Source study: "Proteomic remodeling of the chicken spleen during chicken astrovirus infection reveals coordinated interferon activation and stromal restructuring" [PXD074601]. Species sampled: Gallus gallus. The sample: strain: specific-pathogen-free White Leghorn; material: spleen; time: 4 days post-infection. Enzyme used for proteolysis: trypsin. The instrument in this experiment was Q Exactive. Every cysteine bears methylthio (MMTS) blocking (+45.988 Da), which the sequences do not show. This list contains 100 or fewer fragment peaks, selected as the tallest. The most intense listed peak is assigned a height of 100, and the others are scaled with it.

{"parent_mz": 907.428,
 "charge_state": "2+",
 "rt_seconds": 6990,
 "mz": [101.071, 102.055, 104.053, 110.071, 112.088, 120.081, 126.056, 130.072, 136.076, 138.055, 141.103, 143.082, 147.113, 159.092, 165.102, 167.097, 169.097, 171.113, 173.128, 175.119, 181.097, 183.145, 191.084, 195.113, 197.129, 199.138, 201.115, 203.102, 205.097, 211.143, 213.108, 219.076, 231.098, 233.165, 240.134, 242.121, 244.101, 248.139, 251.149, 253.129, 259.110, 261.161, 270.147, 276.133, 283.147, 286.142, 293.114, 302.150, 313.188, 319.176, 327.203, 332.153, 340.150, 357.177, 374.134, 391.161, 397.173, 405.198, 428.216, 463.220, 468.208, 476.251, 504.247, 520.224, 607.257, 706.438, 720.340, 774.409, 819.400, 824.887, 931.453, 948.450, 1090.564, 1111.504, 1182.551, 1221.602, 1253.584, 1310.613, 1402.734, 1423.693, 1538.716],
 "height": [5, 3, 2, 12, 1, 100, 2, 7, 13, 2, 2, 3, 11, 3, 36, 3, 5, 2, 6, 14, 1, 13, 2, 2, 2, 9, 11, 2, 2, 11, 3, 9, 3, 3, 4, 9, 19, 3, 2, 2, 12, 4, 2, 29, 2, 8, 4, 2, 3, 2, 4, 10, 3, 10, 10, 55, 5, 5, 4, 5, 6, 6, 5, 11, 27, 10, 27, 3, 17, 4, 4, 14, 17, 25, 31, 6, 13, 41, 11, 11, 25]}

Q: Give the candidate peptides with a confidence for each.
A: FQDLGAAYEVLSDEEK
Reliability: 0.99
Could also be: -

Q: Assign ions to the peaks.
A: 101.071 -> Imm-Q; 102.055 -> Imm-E; 120.081 -> Imm-F; 136.076 -> Imm-Y; 143.082 -> int(AA); 147.113 -> y1+; 171.113 -> int(LG); 248.139 -> a2+; 259.110 -> b2-NH3+; 276.133 -> b2+; 286.142 -> int(DLG); 293.114 -> int(YE); 313.188 -> int(LGAA); 357.177 -> int(QDL); 374.134 -> b3-NH3+; 391.161 -> b3+; 405.198 -> y3+; 463.220 -> int(AYEV); 476.251 -> a4+; 504.247 -> b4+; 520.224 -> y4+; 607.257 -> y5+; 720.340 -> y6+; 819.400 -> y7+; 824.887 -> y15-H2O++; 948.450 -> y8+; 1111.504 -> y9+; 1182.551 -> y10+; 1253.584 -> y11+; 1310.613 -> y12+; 1423.693 -> y13+; 1538.716 -> b14+

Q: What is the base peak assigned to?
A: The peak at m/z 120.081 belongs to Imm-F, i.e. the immonium ion of phenylalanine.

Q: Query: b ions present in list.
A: b2, b3, b4 and b14.

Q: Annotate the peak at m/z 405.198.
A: The peak at m/z 405.198 is the ion y3+, which here means the last 3 residues (EEK), charge 1+.

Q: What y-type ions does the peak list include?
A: y1, y3, y4, y5, y6, y7, y8, y9, y10, y11, y12 and y13.